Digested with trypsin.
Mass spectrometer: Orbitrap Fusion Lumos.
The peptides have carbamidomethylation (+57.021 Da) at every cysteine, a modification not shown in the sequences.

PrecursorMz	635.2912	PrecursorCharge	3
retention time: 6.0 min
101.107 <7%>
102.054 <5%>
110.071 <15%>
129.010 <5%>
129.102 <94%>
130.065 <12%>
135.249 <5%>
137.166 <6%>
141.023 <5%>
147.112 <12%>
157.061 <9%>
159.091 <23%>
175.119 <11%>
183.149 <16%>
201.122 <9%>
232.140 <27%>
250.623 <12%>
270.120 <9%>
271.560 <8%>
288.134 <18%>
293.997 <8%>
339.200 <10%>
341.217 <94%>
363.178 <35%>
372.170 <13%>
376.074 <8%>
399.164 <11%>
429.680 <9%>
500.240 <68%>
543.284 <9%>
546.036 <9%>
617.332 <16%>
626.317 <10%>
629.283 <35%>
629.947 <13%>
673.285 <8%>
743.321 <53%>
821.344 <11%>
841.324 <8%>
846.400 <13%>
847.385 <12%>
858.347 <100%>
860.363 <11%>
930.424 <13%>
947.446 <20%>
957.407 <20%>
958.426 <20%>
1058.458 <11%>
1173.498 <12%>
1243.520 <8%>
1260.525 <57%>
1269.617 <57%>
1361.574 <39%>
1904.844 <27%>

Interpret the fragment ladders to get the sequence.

The precursor ion (m/z 635.2912, charge 3+) has a neutral mass of 1902.852 Da.

y series | from C-terminus | start H2O + H+ (19.018):
y1 175.119: +156.101 = R
y2 232.140: +57.021 = G
y3 363.178: +131.038 = M
y4 500.240: +137.062 = H
y5 629.283: +129.043 = E
y6 743.321: +114.038 = N
y7 858.347: +115.026 = D
y8 957.407: +99.060 = V
y9 1058.458: +101.051 = T
y10 1173.498: +115.040 = D
y11 1260.525: +87.027 = S
y12 1361.574: +101.049 = T
The whole peptide (MH+) lies 542.29 above the last y ion, matching an unresolved gap

The b ladder begins at 1.007 (a proton) and is read from the N-terminus:
b 543.284: +542.277 = an unresolved gap
b 846.400: +303.116 = an unresolved gap
b 947.446: +101.046 = T

From these steps alone: (542.277 Da)TSDTVDNEHMGR.

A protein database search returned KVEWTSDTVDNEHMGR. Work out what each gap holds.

- KVEW: calculated 542.285, observed 542.277
Its calculated mass is 1902.853 Da, and the precursor gives 1902.852.

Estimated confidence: 0.99
Peak annotations:
175.119,y1+ +R
232.140,y2+ +G
363.178,y3+ +M
500.240,y4+ +H
250.623,y4++
629.283,y5+ +E
743.321,y6+ +N
372.170,y6++
858.347,y7+ +D
429.680,y7++
957.407,y8+ +V
1058.458,y9+ +T
1173.498,y10+ +D
1260.525,y11+ +S
1361.574,y12+ +T
543.284,b4+
846.400,b7+ +TSD
947.446,b8+ +T
841.324,y7-NH3+
339.200,b3-H2O+
930.424,b8-NH3+
101.107,a1+
201.122,int. TV
288.134,int. WT
102.054,imm(E)
110.071,imm(H)
159.091,imm(W)